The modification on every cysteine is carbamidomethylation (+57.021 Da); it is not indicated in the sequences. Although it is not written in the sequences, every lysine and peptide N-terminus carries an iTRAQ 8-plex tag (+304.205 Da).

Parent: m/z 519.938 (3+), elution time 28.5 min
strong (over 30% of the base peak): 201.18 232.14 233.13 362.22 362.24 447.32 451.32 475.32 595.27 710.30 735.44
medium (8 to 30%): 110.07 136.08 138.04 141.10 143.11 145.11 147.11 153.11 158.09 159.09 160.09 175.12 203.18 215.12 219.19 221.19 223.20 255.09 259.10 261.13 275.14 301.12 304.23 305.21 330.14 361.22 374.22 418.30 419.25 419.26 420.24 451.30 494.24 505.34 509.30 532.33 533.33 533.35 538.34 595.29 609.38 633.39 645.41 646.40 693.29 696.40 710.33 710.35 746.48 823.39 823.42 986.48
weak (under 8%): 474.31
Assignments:
ion	m/z
y1+	175.12
y2+	232.14
y4+	494.24
y5+	595.29
y6+	710.30
y7+	823.39
b1+	362.24
b2+	475.32
b4+	735.44
y1-NH3+	158.09
y2-NH3+	215.12
y3-NH3+	330.14
y6-NH3+	693.29
a2+	447.32
Y immonium	136.08
tag ion	305.21
Likeliest peptide: GIPYLN[Deamidated]TFDGR (confident, 99%)
Modifications: deamidation on N6
Elemental formula: C64[13C]7H108N17[15N]O21
Matched intensity: 38%
Bond coverage: 8 of 10
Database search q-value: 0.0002
Observed mass: 1556.792 Da
Stretches of unproven order: P3-Y4, F8-D9

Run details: The origin of the sample is Arachis hypogaea. Sample conditions: run type: fraction series; material: shell; extract: high-pH reversed-phase peptide fraction; itraq channels: mixed treatment conditions. The peptides result from digestion with trypsin. Run on TripleTOF 5600.